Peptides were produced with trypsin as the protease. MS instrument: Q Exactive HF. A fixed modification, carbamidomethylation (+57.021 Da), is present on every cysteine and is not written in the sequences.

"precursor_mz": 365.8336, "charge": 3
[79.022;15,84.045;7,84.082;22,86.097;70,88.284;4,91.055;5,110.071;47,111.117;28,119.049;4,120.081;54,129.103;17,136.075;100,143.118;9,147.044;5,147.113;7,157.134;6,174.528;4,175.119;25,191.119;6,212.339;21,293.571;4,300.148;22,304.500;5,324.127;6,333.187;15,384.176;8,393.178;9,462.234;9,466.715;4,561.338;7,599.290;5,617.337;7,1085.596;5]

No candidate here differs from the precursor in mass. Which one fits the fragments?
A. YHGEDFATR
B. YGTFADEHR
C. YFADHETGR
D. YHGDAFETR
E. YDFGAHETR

Result: C, YFADHETGR. Matched b and y ion counts: 2 for A, 2 for B, 7 for C, 2 for D and 2 for E.

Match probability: 0.99
Ions assigned:
84.045,imm. E-H2O
110.071,imm. H
120.081,imm. F
136.075,imm. Y
175.119,y(1)+
300.148,y(5)++
333.187,y(3)+
384.176,y(7)-H2O++
393.178,y(7)++
462.234,y(4)+
466.715,y(8)++
599.290,y(5)+